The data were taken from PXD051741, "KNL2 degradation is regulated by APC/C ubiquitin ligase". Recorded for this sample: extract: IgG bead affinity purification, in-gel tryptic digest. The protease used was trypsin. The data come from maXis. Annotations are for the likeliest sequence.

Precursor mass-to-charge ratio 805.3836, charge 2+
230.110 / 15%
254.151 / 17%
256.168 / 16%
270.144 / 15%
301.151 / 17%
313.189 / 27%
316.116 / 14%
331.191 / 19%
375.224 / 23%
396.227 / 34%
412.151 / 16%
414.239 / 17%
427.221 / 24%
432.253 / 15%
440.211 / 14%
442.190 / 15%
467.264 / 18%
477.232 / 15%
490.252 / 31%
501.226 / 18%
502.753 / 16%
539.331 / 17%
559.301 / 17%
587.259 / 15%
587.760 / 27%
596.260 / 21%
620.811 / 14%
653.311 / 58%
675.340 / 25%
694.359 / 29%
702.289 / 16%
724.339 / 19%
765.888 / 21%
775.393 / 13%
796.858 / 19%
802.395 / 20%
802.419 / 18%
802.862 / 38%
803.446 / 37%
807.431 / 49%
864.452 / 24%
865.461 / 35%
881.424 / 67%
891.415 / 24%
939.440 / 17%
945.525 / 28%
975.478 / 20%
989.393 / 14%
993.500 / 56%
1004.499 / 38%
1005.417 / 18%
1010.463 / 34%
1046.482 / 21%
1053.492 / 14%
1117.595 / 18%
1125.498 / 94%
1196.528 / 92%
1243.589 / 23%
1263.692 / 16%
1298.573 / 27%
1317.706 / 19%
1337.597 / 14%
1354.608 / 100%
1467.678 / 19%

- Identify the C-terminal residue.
  That is lysine (K).

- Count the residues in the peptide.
  15 residues in total.

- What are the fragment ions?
  y3 +DIK: 375.224
y4 +D: 490.252
y5 +Y: 653.311
y7 +DI: 881.424
y8 +E: 1010.463
y9 +D: 1125.498
y10 +A: 1196.528
y12 +GT: 1354.608
y13 +L: 1467.678
b3 +AAL: 256.168
b4 +G: 313.189
b5 +T: 414.239
y12-NH3: 1337.597
b5-H2O: 396.227
b6-H2O: 467.264
b10-H2O: 939.440
prec-NH3(2+): 796.858
int(ADE): 316.116

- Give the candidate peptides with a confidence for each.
  AALGTADEDIYDDIK
Estimated confidence: near certain, 99%

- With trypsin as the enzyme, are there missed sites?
  It has none.